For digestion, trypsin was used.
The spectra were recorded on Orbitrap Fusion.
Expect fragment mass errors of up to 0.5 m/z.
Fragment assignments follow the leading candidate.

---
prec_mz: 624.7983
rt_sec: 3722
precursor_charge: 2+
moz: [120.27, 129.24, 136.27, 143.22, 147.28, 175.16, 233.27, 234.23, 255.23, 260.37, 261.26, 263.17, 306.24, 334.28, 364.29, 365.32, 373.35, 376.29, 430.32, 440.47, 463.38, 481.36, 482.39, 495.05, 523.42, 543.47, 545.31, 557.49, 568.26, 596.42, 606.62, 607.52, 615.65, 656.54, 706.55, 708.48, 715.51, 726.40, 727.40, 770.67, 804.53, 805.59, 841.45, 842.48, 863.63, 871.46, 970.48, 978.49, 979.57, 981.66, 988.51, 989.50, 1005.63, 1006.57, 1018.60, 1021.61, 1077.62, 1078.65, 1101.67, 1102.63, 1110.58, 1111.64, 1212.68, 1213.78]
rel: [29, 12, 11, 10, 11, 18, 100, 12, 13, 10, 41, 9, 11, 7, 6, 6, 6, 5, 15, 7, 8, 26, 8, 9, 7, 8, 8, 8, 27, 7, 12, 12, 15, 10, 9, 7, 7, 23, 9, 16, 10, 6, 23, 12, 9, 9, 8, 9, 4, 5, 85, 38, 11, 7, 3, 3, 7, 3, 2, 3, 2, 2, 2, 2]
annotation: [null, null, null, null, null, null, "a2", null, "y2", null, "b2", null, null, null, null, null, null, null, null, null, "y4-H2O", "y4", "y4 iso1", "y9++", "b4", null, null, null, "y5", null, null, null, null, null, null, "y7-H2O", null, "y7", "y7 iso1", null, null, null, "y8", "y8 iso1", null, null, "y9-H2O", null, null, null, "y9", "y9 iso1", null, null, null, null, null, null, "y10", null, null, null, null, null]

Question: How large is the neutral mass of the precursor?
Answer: That works out to 1247.582 Da: (m/z − 1.00728) × 2.

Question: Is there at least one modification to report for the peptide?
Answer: Nope.

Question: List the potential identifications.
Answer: FIFDSASPEHV
Reliability: 99%
Close rivals: nothing close

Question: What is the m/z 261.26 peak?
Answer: Identity of m/z 261.26: b2 - the first 2 residues (FI), charge 1+.